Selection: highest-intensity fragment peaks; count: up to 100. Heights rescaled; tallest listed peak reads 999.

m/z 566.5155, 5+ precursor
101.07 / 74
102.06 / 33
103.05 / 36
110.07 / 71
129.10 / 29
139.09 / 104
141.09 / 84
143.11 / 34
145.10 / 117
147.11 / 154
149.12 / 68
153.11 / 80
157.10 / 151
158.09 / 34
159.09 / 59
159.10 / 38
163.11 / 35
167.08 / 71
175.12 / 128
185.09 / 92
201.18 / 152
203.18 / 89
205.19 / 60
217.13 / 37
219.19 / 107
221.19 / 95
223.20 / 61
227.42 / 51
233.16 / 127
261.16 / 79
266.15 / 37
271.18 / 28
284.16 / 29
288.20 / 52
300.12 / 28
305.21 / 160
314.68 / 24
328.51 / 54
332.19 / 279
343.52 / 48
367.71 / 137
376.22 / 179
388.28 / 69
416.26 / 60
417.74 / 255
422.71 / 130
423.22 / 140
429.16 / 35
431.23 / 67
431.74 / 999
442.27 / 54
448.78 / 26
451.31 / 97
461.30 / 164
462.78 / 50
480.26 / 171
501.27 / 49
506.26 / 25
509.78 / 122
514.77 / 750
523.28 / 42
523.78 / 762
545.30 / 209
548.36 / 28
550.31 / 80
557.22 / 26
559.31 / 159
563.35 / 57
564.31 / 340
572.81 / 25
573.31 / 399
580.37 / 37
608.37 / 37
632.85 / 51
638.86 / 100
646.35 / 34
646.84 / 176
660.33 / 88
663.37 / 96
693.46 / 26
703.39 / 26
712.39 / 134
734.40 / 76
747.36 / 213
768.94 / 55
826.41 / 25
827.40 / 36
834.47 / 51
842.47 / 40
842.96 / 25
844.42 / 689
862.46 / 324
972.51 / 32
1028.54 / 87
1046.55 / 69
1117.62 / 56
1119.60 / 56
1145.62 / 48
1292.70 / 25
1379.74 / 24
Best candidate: [+304.2054]-RSDAQPSVFLFK[+304.2054]PSDEQLR (confidence 99%)
PTMs: an iTRAQ 8-plex tag on the N-terminus and an iTRAQ 8-plex tag on K12
Theoretical neutral mass: 2827.5442 Da
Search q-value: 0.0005
Protein's organism: Capra hircus
Peaks accounted for:
  175.12 y1
  288.20 y2
  416.26 y3
  545.30 y4
  660.33 y5
  747.36 y6
  844.42 y7
  422.71 y7(2+)
  638.86 y8(2+)
  712.39 y9(2+)
  768.94 y10(2+)
  842.47 y11(2+)
  663.37 b3
  332.19 b3(2+)
  734.40 b4
  367.71 b4(2+)
  862.46 b5
  431.74 b5(2+)
  480.26 b6(2+)
  1046.55 b7
  523.78 b7(2+)
  1145.62 b8
  573.31 b8(2+)
  1292.70 b9
  646.84 b9(2+)
  703.39 b10(2+)
  158.09 y1-NH3
  271.18 y2-NH3
  826.41 y7-H2O
  646.35 b3-NH3
  423.22 b5-NH3(2+)
  1028.54 b7-H2O
  514.77 b7-H2O(2+)
  564.31 b8-H2O(2+)
  834.47 a5
  1117.62 a8
  157.10 int. PS-CO
  167.08 int. PS-H2O
  185.09 int. PS
  233.16 int. FL-CO
  261.16 int. FL
  266.15 int. PSV-H2O
  284.16 int. PSV
  300.12 int. PSD
  429.16 int. PSDE
  557.22 int. PSDEQ
  580.37 int. FK[+304.2054]
  101.07 immonium Q
  102.06 immonium E

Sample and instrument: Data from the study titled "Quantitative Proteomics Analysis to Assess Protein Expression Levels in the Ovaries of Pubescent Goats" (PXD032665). The sample was sourced from Capra hircus. Conditions of this sample: strain: Anhui white goat; material: ovary; itraq mix: prepubertal and pubertal ovaries. The digesting enzyme was trypsin. Spectra from Q Exactive HF.